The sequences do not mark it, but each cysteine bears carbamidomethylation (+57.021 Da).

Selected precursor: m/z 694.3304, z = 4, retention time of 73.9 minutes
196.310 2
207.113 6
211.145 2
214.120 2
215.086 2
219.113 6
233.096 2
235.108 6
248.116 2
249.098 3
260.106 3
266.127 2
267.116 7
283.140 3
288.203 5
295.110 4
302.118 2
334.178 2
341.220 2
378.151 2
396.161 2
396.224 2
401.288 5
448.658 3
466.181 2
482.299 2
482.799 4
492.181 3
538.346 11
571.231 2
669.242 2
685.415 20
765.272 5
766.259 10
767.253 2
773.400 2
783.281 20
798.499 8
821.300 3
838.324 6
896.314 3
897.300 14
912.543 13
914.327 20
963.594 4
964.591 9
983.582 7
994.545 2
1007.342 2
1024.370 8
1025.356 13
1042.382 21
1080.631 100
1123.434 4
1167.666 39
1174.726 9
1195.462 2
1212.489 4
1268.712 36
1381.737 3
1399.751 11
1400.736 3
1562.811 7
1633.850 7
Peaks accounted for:
ion	m/z
y(2)	288.203
y(3)	401.288
y(4)	538.346
y(5)	685.415
y(6)	798.499
y(7)	912.543
y(8)	983.582
y(9)	1080.631
y(10)	1167.666
y(11)	1268.712
y(12)	1399.751
y(13)	1562.811
y(14)	1633.850
b(2)	266.127
b(5)	669.242
b(6)	783.281
b(7)	914.327
b(8)	1042.382
b(9)²⁺	571.231
b(10)	1212.489
y(12)-H2O	1381.737
y(13)-NH3²⁺	773.400
b(2)-H2O	248.116
b(2)-NH3	249.098
b(4)-NH3	492.181
b(6)-H2O	765.272
b(6)-NH3	766.259
b(7)-H2O	896.314
b(7)-NH3	897.300
b(7)-H2O²⁺	448.658
b(8)-H2O	1024.370
b(8)-NH3	1025.356
b(9)-H2O	1123.434
b(10)-NH3	1195.462
internal AY-CO	207.113
internal MT-H2O	215.086
internal MT	233.096
internal AY	235.108
internal MQ	260.106
internal YM-CO	267.116
internal PAN	283.140
internal YM	295.110
internal VAY	334.178
internal YMT-H2O	378.151
internal YMT	396.161
internal PANL	396.224
Sequence: QHQDCNMQVAYMTSPANLFHILR [0.99]
Modifications: only the fixed ones | Mass error: +1.4 ppm | Backbone bonds with an ion: 18 of 22 | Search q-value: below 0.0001 | Protein's organism: Sordaria macrospora | Observed mass: 2773.292 Da | Order not shown by the fragments: Q1-H2, Q3-C5, L22-R23

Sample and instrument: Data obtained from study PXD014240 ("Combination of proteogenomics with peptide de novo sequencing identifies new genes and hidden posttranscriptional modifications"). Source species: Sordaria macrospora. The sample: strain: R19027 (wild type); genotype: wild type; genome: PRJNA391581; material: mycelium; time: 7 days; medium: BMM liquid medium; method: trypsin digestion, pH 8. Digest: trypsin.